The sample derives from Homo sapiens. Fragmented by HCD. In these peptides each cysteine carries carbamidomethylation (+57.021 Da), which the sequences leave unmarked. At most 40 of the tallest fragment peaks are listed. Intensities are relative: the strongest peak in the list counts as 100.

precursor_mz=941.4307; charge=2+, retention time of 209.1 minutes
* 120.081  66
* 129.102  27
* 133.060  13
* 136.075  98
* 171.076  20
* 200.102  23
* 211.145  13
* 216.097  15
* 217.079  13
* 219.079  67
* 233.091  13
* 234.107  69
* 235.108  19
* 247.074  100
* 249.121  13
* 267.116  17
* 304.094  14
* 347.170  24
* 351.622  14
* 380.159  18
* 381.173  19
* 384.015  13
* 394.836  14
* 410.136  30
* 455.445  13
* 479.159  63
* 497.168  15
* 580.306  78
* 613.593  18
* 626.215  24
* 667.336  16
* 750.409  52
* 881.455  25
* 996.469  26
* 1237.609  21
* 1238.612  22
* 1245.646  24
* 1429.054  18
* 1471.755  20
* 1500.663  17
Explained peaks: 247.07 b2; 136.08 immonium Y; 580.31 y5; 234.11 y2; 219.08 a2; 120.08 immonium F; 479.16 b4-H2O; 750.41 y7; 410.14 b3; 996.47 y9; 881.46 y8; 626.22 b5-H2O; 1238.61 y11; 235.11 internal SF; 381.17 y3; 497.17 b4; 216.10 y2-H2O; 304.09 internal DMG; 217.08 y2-NH3; 133.06 y1; 249.12 internal FT
Potential peptides: {"DMYSFLEDMGLKAFTN": "90%"}
Molecular formula: C84H124N18O27S2; Monoisotopic mass: 1880.8325 Da; Cleavages seen: 11 of 15; Neutral mass: 1880.847 Da; Order not fixed by the main ion series: D1-M2, L6-E7, G10-L11, K12-A13